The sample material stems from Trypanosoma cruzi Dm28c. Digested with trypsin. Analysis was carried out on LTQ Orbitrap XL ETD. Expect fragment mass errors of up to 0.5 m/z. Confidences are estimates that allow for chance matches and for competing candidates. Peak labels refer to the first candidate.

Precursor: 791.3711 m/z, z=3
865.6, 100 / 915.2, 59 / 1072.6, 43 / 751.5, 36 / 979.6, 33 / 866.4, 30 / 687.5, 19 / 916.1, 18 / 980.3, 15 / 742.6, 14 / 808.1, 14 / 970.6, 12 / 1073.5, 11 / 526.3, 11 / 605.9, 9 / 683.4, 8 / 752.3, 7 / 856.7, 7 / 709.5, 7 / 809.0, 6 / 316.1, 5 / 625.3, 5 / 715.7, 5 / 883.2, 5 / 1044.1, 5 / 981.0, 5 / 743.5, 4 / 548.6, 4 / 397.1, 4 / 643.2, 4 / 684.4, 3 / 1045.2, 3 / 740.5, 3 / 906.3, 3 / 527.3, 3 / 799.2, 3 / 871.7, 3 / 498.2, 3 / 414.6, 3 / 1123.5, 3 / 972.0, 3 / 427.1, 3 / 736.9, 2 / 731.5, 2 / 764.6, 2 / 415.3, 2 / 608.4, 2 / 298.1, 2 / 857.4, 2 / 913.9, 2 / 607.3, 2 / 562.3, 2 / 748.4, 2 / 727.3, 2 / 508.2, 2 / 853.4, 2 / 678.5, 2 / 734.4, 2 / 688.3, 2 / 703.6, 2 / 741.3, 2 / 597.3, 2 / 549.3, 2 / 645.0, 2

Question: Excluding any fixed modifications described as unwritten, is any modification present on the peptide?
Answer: No, there is none to report.

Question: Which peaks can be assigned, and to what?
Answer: 683.4 = y7; 605.9 = y12 2+; 687.5 = y13 2+; 751.5 = y14 2+; 808.1 = y15 2+; 865.6 = y16 2+; 915.2 = y17 2+; 979.6 = y18 2+; 1044.1 = y19 2+; 1072.6 = y20 2+; 415.3 = b4; 643.2 = b6; 980.3 = b18 2+; 498.2 = y5-NH3; 970.6 = y18-H2O 2+; 526.3 = b5-H2O; 625.3 = b6-H2O; 742.6 = y14-H2O 2+ or y21-H2O 3+; 527.3 = b5-H2O iso1; 684.4 = y7 iso1

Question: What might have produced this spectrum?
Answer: EVGEEVDIQYDSTHSPATPAAR
Conf.: very strong
Lower-ranked matches: none close

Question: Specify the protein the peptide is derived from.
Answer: Uncharacterized protein (TCDM_08028, V5BD50), residues 354 to 375.

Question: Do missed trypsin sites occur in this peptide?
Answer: Zero.